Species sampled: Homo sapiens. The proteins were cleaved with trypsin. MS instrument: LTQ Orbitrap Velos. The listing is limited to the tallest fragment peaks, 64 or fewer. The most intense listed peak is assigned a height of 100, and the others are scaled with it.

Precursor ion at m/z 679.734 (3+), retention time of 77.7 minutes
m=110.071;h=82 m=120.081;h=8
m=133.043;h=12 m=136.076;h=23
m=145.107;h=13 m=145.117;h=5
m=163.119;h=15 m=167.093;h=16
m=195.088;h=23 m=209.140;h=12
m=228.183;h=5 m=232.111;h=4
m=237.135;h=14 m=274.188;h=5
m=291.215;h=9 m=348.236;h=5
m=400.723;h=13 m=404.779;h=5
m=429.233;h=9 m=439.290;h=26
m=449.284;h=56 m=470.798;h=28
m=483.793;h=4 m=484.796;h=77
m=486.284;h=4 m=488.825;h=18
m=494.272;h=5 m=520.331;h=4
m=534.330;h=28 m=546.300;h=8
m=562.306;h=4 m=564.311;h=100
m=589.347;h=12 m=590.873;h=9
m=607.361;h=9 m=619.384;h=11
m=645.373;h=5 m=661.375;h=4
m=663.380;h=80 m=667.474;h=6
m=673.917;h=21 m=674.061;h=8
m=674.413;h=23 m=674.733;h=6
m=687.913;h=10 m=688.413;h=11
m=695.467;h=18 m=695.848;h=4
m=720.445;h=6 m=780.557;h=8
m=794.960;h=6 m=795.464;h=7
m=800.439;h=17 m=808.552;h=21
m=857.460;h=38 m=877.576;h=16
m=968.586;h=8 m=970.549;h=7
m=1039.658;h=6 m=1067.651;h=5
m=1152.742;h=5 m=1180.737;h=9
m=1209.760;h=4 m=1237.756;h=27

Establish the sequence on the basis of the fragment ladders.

The precursor appears at m/z 679.734 with charge 3+; its neutral mass is 2036.180 Da.

Starting from water plus a proton (19.018), the y series reads from the C-terminus:
y1 291.215: +272.197 = K(+144.10)
y2 348.236: +57.021 = G
y3 449.284: +101.048 = T
y4 564.311: +115.027 = D
y5 663.380: +99.069 = V
y6 800.439: +137.059 = H
y7 857.460: +57.021 = G
y8 970.549: +113.089 = L/I
Taking the last y ion from MH+ leaves 1066.64 = an unread stretch

b ladder (N-terminus first), start = proton (1.007):
b(n) 695.467: +694.460 = an unread stretch
b(n) 808.552: +113.085 = L/I
b(n) 968.586: +160.034 = C(+57.02)
b(n) 1067.651: +99.065 = V
b(n) 1180.737: +113.086 = L/I
b(n) 1237.756: +57.019 = G

The steps fix [694.460 Da]LC(+57.02)VLGHVDTGK(+144.10), where a mass stands for residues that they leave open. L = Leu or Ile.

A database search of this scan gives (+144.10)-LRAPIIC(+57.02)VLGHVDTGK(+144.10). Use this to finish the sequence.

694.460: (+144.10)-LRAPI, 694.461 by calculation
Calculated mass 2036.181 Da; observed 2036.180 Da.

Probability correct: 0.99
Fragment matches:
- imm H, 110.071
- imm C(cam), 133.043
- cleaved tag, 145.107
- GH-CO internal, 167.093
- GH internal, 195.088
- HV-CO internal, 209.140
- HV internal, 237.135
- y1-NH3+, 274.188
- y1+, 291.215
- y2+, 348.236
- y6++, 400.723
- b6++, 404.779
- y7++, 429.233
- y3+, 449.284
- b7++, 484.796
- b8++, 534.330
- y4-H2O+, 546.300
- y4+, 564.311
- b9++, 590.873
- b10++, 619.384
- y5-H2O+, 645.373
- y5+, 663.380
- a5+, 667.474
- parent-NH3+++, 674.061
- b11++, 687.913
- b11++ isotope, 688.413
- b5+, 695.467
- a6+, 780.557
- b13++, 794.960
- b13++ isotope, 795.464
- y6+, 800.439
- b6+, 808.552
- y7+, 857.460
- b7+, 968.586
- y8+, 970.549
- a8+, 1039.658
- b8+, 1067.651
- a9+, 1152.742
- b9+, 1180.737
- a10+, 1209.760
- b10+, 1237.756